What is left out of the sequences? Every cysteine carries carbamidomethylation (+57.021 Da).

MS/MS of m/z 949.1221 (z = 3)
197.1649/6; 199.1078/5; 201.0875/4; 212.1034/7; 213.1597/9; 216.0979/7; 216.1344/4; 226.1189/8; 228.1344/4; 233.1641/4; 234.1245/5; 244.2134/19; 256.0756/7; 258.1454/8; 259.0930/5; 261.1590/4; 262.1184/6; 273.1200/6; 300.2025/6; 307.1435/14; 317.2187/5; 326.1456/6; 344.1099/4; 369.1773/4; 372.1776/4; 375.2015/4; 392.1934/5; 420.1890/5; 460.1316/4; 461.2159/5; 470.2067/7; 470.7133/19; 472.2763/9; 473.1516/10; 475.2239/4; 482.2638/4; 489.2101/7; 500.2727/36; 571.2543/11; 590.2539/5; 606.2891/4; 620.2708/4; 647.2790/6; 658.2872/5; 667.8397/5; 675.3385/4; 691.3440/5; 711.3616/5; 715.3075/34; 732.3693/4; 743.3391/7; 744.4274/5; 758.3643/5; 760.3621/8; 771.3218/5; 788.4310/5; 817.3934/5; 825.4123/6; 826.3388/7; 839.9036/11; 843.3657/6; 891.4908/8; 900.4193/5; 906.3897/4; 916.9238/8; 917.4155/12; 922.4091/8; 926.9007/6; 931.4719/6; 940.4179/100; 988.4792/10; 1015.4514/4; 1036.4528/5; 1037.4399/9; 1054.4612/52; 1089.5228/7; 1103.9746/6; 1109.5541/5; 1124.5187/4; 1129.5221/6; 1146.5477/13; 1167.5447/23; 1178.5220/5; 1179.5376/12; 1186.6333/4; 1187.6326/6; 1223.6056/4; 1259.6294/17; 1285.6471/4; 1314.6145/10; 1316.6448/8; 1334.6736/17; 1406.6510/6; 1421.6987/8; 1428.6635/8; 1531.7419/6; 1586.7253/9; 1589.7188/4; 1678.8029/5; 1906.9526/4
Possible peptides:
* KEEIPNNYTGIGTNFINPQGSTYCK, 0.99
Formula: C124H189N33O42S
Calculated mass: 2844.3389 Da
Error: +2.0 ppm
Explained intensity: 65%
Bonds covered: 20 of 24
Organism: Entamoeba histolytica
Ion assignments: 212.10: PN internal; 216.10: TN internal; 226.12: PQ internal; 228.13: IN internal; 233.16: FI-CO internal; 234.12: NF-CO internal; 258.15: b2; 259.09: EE internal; 261.16: FI internal; 262.12: NF internal; 273.12: GTN internal; 307.14: y2; 326.15: PNN internal; 369.18: b3-H2O; 372.18: EEI internal; 375.20: NFI internal; 420.19: GTNF internal; 470.21: y3; 470.71: y8++; 472.28: a4; 482.26: b4-H2O; 489.21: PNNY internal; 500.27: b4; 571.25: y4; 590.25: PNNYT internal; 647.28: PNNYTG internal; 658.29: y5; 711.36: b6; 715.31: y6; 825.41: b7; 826.34: y7-NH3; 839.90: b15++; 843.37: y7; 922.41: y8-H2O; 940.42: y8; 988.48: b8; 1036.45: y9-H2O; 1037.44: y9-NH3; 1054.46: y9; 1089.52: b9; 1129.52: b10-NH3; 1146.55: b10; 1167.54: y10; 1259.63: b11; 1314.61: y11; 1316.64: b12; 1428.66: y12; 1531.74: b14; 1586.73: y14; 1678.80: b15

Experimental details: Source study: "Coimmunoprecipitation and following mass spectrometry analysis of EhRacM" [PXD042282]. The specimen is from Entamoeba histolytica HM-1:IMSS. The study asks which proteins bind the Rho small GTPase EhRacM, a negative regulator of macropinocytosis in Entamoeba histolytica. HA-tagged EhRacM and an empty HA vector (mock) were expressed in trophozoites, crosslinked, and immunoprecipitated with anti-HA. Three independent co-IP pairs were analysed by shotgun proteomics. The sample: strain: HM-1:IMSS; material: trophozoites; genotype: HA-EhRacM overexpression; treatment: DSP crosslinking; medium: BIS medium; extract: anti-HA co-immunoprecipitation eluate. Digestion of the proteins employed trypsin. Acquired on Orbitrap Fusion Lumos.